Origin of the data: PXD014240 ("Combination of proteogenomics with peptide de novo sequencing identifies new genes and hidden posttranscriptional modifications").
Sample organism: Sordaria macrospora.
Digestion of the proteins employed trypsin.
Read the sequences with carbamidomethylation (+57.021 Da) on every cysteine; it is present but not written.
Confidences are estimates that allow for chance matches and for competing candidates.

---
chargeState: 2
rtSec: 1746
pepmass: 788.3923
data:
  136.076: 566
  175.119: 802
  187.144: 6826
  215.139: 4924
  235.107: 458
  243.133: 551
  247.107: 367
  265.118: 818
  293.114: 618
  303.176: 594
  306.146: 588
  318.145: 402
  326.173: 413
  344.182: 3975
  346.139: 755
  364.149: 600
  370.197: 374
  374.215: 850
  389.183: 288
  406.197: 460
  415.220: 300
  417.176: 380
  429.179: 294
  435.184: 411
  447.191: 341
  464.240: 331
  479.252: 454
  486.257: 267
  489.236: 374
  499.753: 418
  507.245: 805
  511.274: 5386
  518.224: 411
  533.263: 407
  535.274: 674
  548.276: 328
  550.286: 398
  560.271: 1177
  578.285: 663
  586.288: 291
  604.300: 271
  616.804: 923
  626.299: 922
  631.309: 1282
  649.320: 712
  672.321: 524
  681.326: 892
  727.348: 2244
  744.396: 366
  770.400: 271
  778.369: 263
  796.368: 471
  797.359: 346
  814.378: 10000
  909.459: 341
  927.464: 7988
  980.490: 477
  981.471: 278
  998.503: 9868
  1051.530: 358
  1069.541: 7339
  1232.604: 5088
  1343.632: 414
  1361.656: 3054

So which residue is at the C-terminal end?
Residue: arginine (R).

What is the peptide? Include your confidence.
TLEYAALSTDHAQR
Chance of being right: 0.99

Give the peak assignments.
{"136.08": "imm(Y)", "175.12": "y1", "187.14": "a2", "215.14": "b2", "235.11": "int YA", "243.13": "int LE", "265.12": "int EY-CO", "293.11": "int EY", "303.18": "y2", "306.15": "int YAA", "326.17": "b3-H2O", "344.18": "b3", "346.14": "int EYA-H2O", "364.15": "int EYA", "374.22": "y3", "406.20": "int LEY", "435.18": "int EYAA", "464.24": "y8^2", "479.25": "a4", "489.24": "b4-H2O", "499.75": "y9^2", "507.25": "b4", "511.27": "y4", "535.27": "y10^2", "550.29": "a5", "560.27": "b5-H2O", "578.29": "b5", "616.80": "y11^2", "626.30": "y5", "631.31": "b6-H2O", "649.32": "b6", "672.32": "y12-H2O^2", "681.33": "y12^2", "727.35": "y6", "744.40": "b7-H2O", "796.37": "y7-H2O", "797.36": "y7-NH3", "814.38": "y7", "909.46": "y8-H2O", "927.46": "y8", "980.49": "y9-H2O", "981.47": "y9-NH3", "998.50": "y9", "1051.53": "y10-H2O", "1069.54": "y10", "1232.60": "y11", "1343.63": "y12-H2O", "1361.66": "y12"}

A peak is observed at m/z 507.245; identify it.
m/z 507.245: b4, the first 4 residues (TLEY), charge 1+.